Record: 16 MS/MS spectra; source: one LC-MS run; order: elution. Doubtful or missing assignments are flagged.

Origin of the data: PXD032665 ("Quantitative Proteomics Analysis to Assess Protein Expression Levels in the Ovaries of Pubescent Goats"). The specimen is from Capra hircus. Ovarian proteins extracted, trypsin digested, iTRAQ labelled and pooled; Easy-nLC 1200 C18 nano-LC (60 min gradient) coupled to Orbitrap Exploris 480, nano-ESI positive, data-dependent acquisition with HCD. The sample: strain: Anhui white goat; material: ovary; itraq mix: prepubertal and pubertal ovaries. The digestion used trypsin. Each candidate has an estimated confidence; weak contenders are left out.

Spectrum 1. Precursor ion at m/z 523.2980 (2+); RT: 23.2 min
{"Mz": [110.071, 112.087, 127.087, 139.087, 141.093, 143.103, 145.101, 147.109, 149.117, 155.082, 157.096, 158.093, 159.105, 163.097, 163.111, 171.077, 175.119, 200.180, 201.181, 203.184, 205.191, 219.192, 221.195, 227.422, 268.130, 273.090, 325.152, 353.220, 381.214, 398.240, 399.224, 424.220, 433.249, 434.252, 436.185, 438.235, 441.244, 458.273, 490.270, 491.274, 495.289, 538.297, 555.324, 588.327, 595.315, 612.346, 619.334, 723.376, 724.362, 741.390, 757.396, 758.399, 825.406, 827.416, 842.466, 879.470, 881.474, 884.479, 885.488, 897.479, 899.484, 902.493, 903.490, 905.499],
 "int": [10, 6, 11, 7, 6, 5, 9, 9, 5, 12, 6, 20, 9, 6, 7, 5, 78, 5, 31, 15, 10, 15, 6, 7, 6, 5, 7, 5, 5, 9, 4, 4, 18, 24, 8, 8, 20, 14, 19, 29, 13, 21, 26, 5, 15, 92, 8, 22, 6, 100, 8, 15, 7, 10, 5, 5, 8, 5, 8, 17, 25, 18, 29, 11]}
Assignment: [+304.2054]-EGPP[+15.9949]GLR (70%)
Labelled peaks:
immonium R-NH3 112.087
y1-NH3 158.093
y1 175.119
int. GPP[+15.9949] 268.130
int. GPP[+15.9949]G 325.152
int. PP[+15.9949]GL 381.214
b1 434.252
y4-NH3 441.244
y4 458.273
b2 491.274
y5-NH3 538.297
y5 555.324
b3 588.327
y6-NH3 595.315
y6 612.346
b5 758.399

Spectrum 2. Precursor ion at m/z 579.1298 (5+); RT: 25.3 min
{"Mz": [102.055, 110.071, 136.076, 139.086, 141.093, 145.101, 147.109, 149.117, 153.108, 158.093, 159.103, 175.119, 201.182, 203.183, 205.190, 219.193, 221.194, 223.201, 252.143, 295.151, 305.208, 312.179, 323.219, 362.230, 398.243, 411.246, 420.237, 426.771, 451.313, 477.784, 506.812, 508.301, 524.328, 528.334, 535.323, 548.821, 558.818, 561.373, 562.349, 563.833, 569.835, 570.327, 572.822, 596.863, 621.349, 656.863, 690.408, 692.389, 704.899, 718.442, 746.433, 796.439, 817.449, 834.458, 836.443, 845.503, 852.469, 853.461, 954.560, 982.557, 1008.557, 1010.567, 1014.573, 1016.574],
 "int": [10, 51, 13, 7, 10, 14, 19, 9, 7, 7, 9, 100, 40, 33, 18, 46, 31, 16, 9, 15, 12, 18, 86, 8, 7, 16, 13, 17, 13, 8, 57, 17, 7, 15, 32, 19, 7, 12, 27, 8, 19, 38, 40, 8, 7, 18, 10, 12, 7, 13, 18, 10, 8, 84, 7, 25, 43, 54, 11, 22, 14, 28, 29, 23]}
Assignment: [+304.2054]-DK[+304.2054]YEPAAVSEHGDK[+304.2054]K[+304.2054] at M+1 (99%)
Mods: an iTRAQ 8-plex tag on the N-terminus, an iTRAQ 8-plex tag on K2, an iTRAQ 8-plex tag on K14 and an iTRAQ 8-plex tag on K15; Calculated mass: 2889.6271 Da; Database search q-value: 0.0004; Order not fixed by the main ion series: S9-E10, G12-K14
Labelled peaks:
immonium E 102.055
immonium H 110.071
immonium Y 136.076
cleaved tag 305.208
y5+++ 398.243
b1 420.237
b2++ 426.771
y1 451.313
b3++ 508.301
y4++ 528.334
b4++ 572.822
y5++ 596.863
b5++ 621.349
b6++ 656.863
b7++ 692.389
y7++ 704.899

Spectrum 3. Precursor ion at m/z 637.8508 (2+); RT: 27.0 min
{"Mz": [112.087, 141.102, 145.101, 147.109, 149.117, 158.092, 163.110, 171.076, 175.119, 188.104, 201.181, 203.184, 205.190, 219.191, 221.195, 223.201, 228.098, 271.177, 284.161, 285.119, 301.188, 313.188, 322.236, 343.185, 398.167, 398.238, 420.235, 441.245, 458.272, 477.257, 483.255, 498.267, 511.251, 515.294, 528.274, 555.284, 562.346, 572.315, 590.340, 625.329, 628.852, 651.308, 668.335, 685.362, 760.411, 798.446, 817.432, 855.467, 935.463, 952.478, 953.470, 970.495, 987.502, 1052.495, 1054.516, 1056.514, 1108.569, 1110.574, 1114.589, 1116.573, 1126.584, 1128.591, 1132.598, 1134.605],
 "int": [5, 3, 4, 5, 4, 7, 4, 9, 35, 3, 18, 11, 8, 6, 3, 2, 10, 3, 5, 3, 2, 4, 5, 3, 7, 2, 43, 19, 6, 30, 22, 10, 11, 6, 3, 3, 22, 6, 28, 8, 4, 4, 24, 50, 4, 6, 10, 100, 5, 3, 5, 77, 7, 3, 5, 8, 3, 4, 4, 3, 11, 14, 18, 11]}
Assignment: [+304.2054]-DGLP[+15.9949]GGP[+15.9949]GLR (75%)
Labelled peaks:
immonium R-NH3 112.087
y1-NH3 158.092
int. P[+15.9949]G 171.076
y1 175.119
int. P[+15.9949]GG 228.098
y2-NH3 271.177
int. GLP[+15.9949] 284.161
int. GGP[+15.9949]G 285.119
y7++ 343.185
int. P[+15.9949]GGP[+15.9949]G 398.167
b1 420.235
y4-NH3 441.245
y4 458.272
b2 477.257
y5-NH3 498.267
int. P[+15.9949]GGP[+15.9949]GL 511.251
y5 515.294
y6-NH3 555.284
a3 562.346
y6 572.315
b3 590.340
prec-H2O++ 628.852
y7-NH3 668.335
y7 685.362
b5 760.411
y8 798.446
b6 817.432
y9 855.467
b8 987.502

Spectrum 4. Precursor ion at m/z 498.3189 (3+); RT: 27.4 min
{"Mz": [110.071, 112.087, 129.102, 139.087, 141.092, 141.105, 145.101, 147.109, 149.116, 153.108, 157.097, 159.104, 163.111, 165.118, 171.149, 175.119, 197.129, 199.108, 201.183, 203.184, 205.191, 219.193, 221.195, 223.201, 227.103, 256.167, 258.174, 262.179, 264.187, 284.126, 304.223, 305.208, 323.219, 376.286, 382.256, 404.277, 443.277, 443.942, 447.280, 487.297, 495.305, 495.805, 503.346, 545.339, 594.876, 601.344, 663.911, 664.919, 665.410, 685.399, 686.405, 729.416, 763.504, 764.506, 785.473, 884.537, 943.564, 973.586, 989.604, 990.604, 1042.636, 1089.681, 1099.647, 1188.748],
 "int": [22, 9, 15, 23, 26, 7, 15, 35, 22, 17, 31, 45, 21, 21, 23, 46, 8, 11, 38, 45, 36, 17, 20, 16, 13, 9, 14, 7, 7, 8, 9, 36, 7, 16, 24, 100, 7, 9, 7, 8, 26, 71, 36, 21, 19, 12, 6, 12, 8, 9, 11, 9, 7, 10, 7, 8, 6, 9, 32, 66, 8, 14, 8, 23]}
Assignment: [+304.2054]-VVPEGVK[+304.2054]R at M+1 (90%)
Mods: an iTRAQ 8-plex tag on the N-terminus and an iTRAQ 8-plex tag on K7; Calculated mass: 1490.9394 Da; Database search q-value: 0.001; Order not fixed by the main ion series: P3-E4, G5-K7
Labelled peaks:
immonium R-NH3 112.087
y1 175.119
a1 376.286
y4++ 382.256
b1 404.277
y6++ 495.305
y6++ M+1 495.805
b2 503.346
y4 763.504
y4 M+1 764.506
y6 989.604
y6 M+1 990.604

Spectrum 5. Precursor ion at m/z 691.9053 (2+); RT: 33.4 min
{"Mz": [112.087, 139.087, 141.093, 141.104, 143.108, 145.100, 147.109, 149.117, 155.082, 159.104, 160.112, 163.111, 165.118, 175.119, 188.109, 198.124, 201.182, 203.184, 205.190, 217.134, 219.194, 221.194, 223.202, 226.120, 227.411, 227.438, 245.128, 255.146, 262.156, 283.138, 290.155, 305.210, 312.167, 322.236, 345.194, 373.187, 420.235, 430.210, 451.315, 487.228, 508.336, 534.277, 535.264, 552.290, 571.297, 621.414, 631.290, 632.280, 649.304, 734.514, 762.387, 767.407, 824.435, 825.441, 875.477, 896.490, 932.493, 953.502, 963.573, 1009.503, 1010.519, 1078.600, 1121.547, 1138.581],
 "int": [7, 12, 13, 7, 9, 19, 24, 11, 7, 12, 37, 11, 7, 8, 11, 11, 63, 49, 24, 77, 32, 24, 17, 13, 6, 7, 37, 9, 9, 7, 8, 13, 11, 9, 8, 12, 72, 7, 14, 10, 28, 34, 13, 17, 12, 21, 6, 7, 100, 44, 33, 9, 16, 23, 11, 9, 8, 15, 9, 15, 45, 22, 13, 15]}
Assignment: [+304.2054]-DNN[+0.9840]LLGK[+304.2054] (90%); or [+304.2054]-DN[+0.9840]NLLGK[+304.2054] (10%)
Mods: an iTRAQ 8-plex tag on the N-terminus, deamidation on N3 and an iTRAQ 8-plex tag on K7; Calculated mass: 1381.8027 Da; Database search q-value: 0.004; Order not fixed by the main ion series: none
Labelled peaks under the best match:
cleaved tag 305.210
b1 420.235
y1 451.315
y2 508.336
b2 534.277
y3 621.414
b3-H2O 631.290
b3-NH3 632.280
b3 649.304
b4 762.387
b5 875.477
b6 932.493
y6 963.573

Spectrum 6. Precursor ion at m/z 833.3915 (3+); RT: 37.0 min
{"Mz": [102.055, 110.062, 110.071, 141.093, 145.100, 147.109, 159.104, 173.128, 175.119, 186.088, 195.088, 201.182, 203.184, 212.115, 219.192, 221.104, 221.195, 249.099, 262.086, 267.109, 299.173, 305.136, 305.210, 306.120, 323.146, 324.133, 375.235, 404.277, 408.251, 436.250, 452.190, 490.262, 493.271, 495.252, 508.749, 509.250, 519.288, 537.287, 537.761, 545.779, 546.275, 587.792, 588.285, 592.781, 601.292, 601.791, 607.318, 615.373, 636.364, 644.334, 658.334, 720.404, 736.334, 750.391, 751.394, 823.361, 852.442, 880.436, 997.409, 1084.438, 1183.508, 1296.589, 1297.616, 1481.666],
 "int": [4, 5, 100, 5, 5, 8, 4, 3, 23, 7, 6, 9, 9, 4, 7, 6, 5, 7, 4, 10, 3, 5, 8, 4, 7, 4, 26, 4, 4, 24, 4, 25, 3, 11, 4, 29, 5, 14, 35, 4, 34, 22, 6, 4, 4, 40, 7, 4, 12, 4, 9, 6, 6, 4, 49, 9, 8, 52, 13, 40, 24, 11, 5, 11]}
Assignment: [+304.2054]-MTVDEHGQLVSC[+71.0371]SMDDTVR (90%)
Mods: an iTRAQ 8-plex tag on the N-terminus and propionamide on C12; Calculated mass: 2497.1554 Da; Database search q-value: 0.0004; Order not fixed by the main ion series: T2-V3, M14-D15, T17-V18
Labelled peaks:
immonium E 102.055
immonium H 110.071
y1 175.119
int. GQ 186.088
int. HG 195.088
int. EH-H2O 249.099
int. SC[+71.0371] 262.086
int. EH 267.109
int. GQL 299.173
cleaved tag 305.210
int. HGQ 323.146
y3 375.235
b1 436.250
int. EHGQ 452.190
y4 490.262
b6++ 509.250
b2-H2O 519.288
b7++ 537.761
b8-H2O++ 592.781
b8++ 601.791
b3 636.364
b9++ 658.334
y6 736.334
b4 751.394
y7 823.361
a5 852.442
b5 880.436
y8 997.409
y9 1084.438
y10 1183.508
y11 1296.589
y13 1481.666

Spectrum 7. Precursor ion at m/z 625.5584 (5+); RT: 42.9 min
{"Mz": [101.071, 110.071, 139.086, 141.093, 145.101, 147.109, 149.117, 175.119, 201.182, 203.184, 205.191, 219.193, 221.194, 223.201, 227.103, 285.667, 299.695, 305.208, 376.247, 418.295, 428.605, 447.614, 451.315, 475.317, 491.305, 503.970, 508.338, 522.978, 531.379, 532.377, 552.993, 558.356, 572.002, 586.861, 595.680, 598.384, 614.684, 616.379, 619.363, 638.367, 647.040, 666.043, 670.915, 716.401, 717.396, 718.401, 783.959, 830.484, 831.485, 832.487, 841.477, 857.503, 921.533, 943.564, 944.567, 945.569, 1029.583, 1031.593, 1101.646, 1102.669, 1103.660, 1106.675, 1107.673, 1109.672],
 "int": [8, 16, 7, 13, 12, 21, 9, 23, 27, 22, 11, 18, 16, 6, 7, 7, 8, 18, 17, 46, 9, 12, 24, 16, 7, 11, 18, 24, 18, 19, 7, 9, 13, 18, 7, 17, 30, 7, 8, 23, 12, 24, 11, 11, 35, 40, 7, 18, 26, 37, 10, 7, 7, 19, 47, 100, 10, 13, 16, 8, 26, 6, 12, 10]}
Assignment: [+304.2054]-AH[+57.0215]LGK[+304.2054]PAPEFQATAVVDGAFK[+304.2054] (85%)
Mods: an iTRAQ 8-plex tag on the N-terminus, carbamidomethylation on H2, an iTRAQ 8-plex tag on K5 and an iTRAQ 8-plex tag on K21; Calculated mass: 3122.7645 Da; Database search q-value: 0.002; Order not fixed by the main ion series: L3-K5, P6-A7, P8-E9, T13-V16, D17-A19
Labelled peaks:
immonium Q 101.071
immonium H 110.071
b2++ 285.667
y2++ 299.695
b1 376.247
b7+++ 447.614
y1 451.315
b9+++ 522.978
b10+++ 572.002
b5++ 586.861
y2 598.384
b11+++ 614.684
b12+++ 638.367
b7++ 670.915
b9++ 783.959
y5 841.477
b10++ 857.503
b11++ 921.533

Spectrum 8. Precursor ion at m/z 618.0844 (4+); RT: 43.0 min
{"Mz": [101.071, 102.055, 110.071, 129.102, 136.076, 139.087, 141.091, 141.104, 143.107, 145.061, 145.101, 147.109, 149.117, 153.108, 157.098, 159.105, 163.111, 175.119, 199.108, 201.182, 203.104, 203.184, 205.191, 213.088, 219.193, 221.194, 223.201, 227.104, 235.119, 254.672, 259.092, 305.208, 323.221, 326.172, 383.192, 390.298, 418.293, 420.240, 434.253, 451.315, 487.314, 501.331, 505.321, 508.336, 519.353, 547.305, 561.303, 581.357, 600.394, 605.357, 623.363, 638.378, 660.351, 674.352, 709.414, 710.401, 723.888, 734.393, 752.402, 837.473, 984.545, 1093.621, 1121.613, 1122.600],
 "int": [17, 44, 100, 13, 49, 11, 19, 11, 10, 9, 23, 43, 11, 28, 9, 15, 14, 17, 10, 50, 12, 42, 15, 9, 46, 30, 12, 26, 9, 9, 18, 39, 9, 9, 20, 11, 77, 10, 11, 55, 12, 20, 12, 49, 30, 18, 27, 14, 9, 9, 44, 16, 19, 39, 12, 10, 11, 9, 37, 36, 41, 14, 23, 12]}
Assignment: [+304.2054]-LYGAQFHPEVGLTEN[+0.9840]GK[+304.2054] (90%)
Mods: an iTRAQ 8-plex tag on the N-terminus, deamidation on N15 and an iTRAQ 8-plex tag on K17; Calculated mass: 2468.3161 Da; Order not fixed by the main ion series: P8-E9, G11-T13
Labelled peaks:
immonium Q 101.071
immonium E 102.055
immonium H 110.071
int. VG-CO 129.102
immonium Y 136.076
int. VG 157.098
int. PE-CO 199.108
int. PE 227.104
int. HP 235.119
y2++ 254.672
int. PEV 326.172
int. PEVG 383.192
a1 390.298
b1 418.293
y1 451.315
y2 508.336
b7++ 561.303
b2 581.357
y3-H2O 605.357
y3 623.363
b3 638.378
b9++ 674.352
b4 709.414
b10++ 723.888
y4-H2O 734.393
y4 752.402
b5 837.473
b6 984.545
b7 1121.613

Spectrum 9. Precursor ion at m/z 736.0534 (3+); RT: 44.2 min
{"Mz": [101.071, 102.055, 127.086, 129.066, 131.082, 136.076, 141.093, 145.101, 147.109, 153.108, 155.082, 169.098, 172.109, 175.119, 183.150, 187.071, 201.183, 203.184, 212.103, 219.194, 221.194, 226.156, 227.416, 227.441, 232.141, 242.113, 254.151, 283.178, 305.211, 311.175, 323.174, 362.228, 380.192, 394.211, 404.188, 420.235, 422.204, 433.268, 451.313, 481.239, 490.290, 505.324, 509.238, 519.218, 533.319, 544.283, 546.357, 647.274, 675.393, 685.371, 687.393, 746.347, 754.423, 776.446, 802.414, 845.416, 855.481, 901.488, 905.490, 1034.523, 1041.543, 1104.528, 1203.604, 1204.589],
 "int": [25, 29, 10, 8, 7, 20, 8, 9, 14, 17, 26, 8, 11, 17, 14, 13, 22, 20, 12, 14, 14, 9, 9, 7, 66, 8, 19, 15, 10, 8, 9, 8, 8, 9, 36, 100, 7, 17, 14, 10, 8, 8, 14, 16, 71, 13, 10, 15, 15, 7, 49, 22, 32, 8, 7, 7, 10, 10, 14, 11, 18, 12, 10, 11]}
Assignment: [+304.2054]-QLETEEQAAFPLGGASPR at M+1 (90%)
Mods: an iTRAQ 8-plex tag on the N-terminus; Calculated mass: 2204.1380 Da; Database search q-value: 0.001; Order not fixed by the main ion series: Q7-A9, P11-L12, G13-P17
Labelled peaks:
immonium Q 101.071
immonium E 102.055
y1 175.119
cleaved tag 305.211
b1 433.268
y6 544.283
b2 546.357
b3 675.393
y8 754.423
b4 776.446
y9 901.488
b5 905.490
b6 1034.523

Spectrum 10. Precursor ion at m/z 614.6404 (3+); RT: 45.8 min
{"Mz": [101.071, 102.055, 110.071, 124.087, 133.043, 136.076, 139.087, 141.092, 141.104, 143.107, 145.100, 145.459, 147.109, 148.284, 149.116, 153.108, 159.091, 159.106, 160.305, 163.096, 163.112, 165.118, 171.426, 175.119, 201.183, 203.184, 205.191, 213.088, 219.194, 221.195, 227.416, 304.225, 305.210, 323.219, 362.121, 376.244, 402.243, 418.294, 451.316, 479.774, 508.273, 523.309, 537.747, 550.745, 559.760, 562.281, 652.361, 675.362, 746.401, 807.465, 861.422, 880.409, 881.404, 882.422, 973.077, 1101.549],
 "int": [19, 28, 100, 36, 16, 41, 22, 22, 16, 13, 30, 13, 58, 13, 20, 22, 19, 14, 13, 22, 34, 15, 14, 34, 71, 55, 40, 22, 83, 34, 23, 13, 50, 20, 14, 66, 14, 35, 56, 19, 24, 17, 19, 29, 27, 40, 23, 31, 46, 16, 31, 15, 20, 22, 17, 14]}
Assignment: [+304.2054]-AFEN[+0.9840]DVDALC[+57.0215]NLR (60%); or [+304.2054]-AFENDVDALC[+57.0215]NLR at M+1 (30%)
Labelled peaks under the best match:
immonium E 102.055
immonium C(cam) 133.043
y1 175.119
cleaved tag 305.210
b1 376.244
y3 402.243
b2 523.309
y4 562.281
b3 652.361
y5 675.362
y6 746.401
y7 861.422
b5 882.422

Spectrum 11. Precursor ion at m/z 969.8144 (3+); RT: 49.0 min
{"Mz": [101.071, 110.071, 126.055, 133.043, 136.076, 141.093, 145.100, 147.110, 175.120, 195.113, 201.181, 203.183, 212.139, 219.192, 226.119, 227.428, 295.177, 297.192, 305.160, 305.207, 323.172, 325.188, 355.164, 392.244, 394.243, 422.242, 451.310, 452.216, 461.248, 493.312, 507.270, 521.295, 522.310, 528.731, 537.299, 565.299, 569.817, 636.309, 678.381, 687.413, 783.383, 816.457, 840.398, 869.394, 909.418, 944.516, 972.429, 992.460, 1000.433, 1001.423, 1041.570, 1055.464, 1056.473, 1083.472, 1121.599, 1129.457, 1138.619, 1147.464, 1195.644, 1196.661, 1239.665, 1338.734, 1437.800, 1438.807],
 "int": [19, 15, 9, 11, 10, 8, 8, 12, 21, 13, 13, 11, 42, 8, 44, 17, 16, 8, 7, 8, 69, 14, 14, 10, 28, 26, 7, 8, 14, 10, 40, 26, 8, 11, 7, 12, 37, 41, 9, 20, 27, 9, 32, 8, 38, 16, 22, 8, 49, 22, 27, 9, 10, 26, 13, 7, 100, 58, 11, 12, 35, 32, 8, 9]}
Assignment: [+304.2054]-SDEFGC[+57.0215]M[+15.9949]PPQVVTPPQELIQASR at M+1 (98%)
Mods: an iTRAQ 8-plex tag on the N-terminus, carbamidomethylation on C6 and oxidation on M7; Calculated mass: 2905.4257 Da; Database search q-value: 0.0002; Order not fixed by the main ion series: P8-Q10, Q20-S22
Labelled peaks:
immonium Q 101.071
immonium C(cam) 133.043
y1 175.120
int. PP 195.113
int. PQ 226.119
int. PPQ 323.172
int. PQV 325.188
b1 392.244
int. PPQV 422.242
int. PPQE 452.216
y4 461.248
b2 507.270
y9++ 521.295
int. PPQEL 565.299
y10++ 569.817
b3 636.309
int. PPQELI 678.381
y6 687.413
b4 783.383
y7 816.457
b5 840.398
y8 944.516
b6 1000.433
y9 1041.570
b7-CH4SO 1083.472
y10-NH3 1121.599
b7-H2O 1129.457
y10 1138.619
b7 1147.464
y11 1239.665
y12 1338.734
y13 1437.800
y13 M+1 1438.807

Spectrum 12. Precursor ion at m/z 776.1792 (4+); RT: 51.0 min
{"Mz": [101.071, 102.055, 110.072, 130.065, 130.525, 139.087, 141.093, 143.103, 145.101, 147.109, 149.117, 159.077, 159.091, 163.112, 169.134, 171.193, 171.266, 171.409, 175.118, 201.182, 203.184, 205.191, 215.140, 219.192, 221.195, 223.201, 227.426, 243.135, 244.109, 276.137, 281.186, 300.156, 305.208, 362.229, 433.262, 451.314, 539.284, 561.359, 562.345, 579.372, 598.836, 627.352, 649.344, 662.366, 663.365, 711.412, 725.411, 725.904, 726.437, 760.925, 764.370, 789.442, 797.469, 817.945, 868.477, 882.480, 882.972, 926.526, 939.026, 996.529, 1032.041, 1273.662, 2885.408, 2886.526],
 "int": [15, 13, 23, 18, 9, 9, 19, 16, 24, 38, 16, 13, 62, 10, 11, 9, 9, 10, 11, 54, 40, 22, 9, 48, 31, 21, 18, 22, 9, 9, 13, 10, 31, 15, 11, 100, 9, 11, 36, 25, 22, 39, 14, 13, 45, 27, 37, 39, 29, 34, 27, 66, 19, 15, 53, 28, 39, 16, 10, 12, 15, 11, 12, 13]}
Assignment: [+304.2054]-GATDDK[+304.2054]GPVAGWIN[+0.9840]ALEAFQK[+304.2054] (90%)
Mods: an iTRAQ 8-plex tag on the N-terminus, an iTRAQ 8-plex tag on K6, deamidation on N14 and an iTRAQ 8-plex tag on K21; Calculated mass: 3100.6961 Da; Order not fixed by the main ion series: T3-D4, P8-V9
Labelled peaks:
immonium Q 101.071
immonium E 102.055
immonium W 159.091
int. LE-CO 215.140
int. LE 243.135
int. IN[+0.9840]A 300.156
cleaved tag 305.208
b1 362.229
b2 433.262
y1 451.314
y2-H2O 561.359
y2-NH3 562.345
y2 579.372
b6++ 598.836
b7++ 627.352
b4 649.344
b9++ 725.411
y3 726.437
b10++ 760.925
b5 764.370
b11++ 789.442
y4 797.469
y12-H2O++ 817.945
b12++ 882.480
y5 926.526
b13++ 939.026
b14++ 996.529
b15++ 1032.041

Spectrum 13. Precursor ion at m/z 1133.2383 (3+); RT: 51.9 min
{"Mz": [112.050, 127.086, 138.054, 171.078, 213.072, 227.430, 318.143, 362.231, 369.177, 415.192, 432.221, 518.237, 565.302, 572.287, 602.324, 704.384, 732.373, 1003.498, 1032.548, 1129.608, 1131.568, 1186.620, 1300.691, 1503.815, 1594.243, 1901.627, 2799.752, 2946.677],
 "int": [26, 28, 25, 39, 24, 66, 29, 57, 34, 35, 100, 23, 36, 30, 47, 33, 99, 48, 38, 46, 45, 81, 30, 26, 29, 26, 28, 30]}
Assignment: [+304.2054]-GPSGEP[+15.9949]GTAGPP[+15.9949]GTP[+15.9949]GPQGFLGPP[+15.9949]GFLGLP[+15.9949]GSR (30%)
Labelled peaks:
int. P[+15.9949]G 171.078
int. P[+15.9949]GF 318.143
b1 362.231
int. PP[+15.9949]GT 369.177
y4-NH3 415.192
y4 432.221
y11++ 565.302
y6 602.324
a5 704.384
b5 732.373
b8 1003.498
y10 1032.548
y11 1129.608
b10 1131.568
y12 1186.620
y15 1503.815

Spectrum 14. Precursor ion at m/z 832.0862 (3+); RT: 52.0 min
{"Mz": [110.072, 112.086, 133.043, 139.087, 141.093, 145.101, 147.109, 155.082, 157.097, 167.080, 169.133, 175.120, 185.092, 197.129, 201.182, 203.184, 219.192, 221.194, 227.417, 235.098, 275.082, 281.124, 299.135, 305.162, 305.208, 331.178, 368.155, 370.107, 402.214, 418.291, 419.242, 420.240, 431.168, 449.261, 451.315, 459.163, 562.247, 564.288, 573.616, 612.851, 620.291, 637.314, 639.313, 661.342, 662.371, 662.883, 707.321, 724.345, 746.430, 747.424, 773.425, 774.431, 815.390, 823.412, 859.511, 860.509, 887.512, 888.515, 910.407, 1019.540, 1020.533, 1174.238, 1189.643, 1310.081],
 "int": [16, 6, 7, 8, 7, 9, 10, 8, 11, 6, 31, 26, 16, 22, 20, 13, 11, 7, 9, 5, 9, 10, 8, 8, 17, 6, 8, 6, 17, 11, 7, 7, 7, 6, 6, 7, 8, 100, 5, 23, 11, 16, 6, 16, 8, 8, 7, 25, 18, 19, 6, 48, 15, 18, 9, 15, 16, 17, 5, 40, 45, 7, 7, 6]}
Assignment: [+304.2054]-GSDPLLPSNC[+57.0215]EPVVSPSMFR at M+1 (98%)
Mods: an iTRAQ 8-plex tag on the N-terminus and carbamidomethylation on C10; Calculated mass: 2492.2346 Da; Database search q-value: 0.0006; Order not fixed by the main ion series: G1-S2, P7-E11, P12-V13, P16-F19
Labelled peaks:
immonium R-NH3 112.086
immonium C(cam) 133.043
y1 175.120
int. PSN-H2O 281.124
int. PSN 299.135
y2-NH3 305.162
b2 449.261
int. PSNC[+57.0215] 459.163
b3 564.288
y5-NH3 620.291
y5 637.314
b4 661.342
y6-NH3 707.321
y6 724.345
a5 746.430
b5 774.431
y7 823.412
b6 887.512
b6 M+1 888.515
y9 1019.540

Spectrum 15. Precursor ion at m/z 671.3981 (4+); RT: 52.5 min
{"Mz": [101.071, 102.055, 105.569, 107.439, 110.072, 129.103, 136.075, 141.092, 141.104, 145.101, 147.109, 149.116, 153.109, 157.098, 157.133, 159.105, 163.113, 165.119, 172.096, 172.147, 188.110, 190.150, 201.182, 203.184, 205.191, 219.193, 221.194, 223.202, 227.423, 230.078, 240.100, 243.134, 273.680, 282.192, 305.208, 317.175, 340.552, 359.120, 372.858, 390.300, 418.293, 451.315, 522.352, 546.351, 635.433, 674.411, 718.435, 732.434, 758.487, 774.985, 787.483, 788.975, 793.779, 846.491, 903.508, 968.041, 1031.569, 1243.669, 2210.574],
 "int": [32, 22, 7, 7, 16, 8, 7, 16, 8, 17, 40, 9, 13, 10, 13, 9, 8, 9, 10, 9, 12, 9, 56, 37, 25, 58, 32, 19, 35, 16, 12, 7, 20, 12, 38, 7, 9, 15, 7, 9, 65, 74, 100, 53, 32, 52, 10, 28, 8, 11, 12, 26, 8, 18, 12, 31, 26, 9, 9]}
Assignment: [+304.2054]-LQQLEDK[+304.2054]LN[+0.9840]NELLAK[+304.2054] (85%); or [+304.2054]-LQQLEDK[+304.2054]LNN[+0.9840]ELLAK[+304.2054] (15%)
Mods: an iTRAQ 8-plex tag on the N-terminus, an iTRAQ 8-plex tag on K7, deamidation on N9 and an iTRAQ 8-plex tag on K15; Calculated mass: 2681.5732 Da; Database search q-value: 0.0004; Order not fixed by the main ion series: E5-D6
Labelled peaks under the best match:
immonium Q 101.071
immonium E 102.055
int. N[+0.9840]N 230.078
int. LE 243.134
cleaved tag 305.208
int. N[+0.9840]NE 359.120
a1 390.300
b1 418.293
y1 451.315
y2 522.352
b2 546.351
y3 635.433
b3 674.411
b7++ 732.434
b4 787.483
b8++ 788.975
b9++ 846.491
b10++ 903.508
b11++ 968.041
b6 1031.569

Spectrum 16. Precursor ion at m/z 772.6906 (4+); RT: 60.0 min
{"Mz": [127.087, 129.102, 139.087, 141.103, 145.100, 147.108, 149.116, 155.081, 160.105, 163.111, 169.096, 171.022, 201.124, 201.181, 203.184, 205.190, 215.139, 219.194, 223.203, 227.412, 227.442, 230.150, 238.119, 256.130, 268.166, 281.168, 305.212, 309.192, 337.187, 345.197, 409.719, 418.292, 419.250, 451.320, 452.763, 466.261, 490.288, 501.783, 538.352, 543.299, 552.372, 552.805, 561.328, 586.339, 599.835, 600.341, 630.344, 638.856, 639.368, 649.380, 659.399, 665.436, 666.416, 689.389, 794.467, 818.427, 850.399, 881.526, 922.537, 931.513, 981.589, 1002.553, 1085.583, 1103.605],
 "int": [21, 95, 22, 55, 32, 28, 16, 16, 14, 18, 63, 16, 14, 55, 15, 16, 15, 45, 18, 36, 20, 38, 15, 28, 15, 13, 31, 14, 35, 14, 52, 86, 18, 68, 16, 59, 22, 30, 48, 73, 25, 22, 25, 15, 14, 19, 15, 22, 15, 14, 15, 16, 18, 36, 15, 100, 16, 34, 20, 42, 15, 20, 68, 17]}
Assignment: [+304.2054]-NAAQELATLLLSLPAPASVQQQSK[+304.2054] at M+1 (90%); or [+304.2054]-NAAQELATLLLSLPAPASVQ[+0.9840]QQSK[+304.2054] (10%)
Mods: an iTRAQ 8-plex tag on the N-terminus and an iTRAQ 8-plex tag on K24; Calculated mass: 3085.7597 Da; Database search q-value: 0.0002; Order not fixed by the main ion series: L9-A15, P16-V19
Labelled peaks under the best match:
int. PAS-H2O 238.119
int. PAS 256.130
cleaved tag 305.212
int. PAPA 337.187
b1 419.250
y1 451.320
y5-H2O++ 452.763
b2 490.288
y2 538.352
b3 561.328
y9-NH3++ 630.344
y9++ 638.856
y3-NH3 649.380
y3 666.416
b4 689.389
y4 794.467
b5 818.427
y5 922.537
b6 931.513
b7 1002.553
b8-H2O 1085.583
b8 1103.605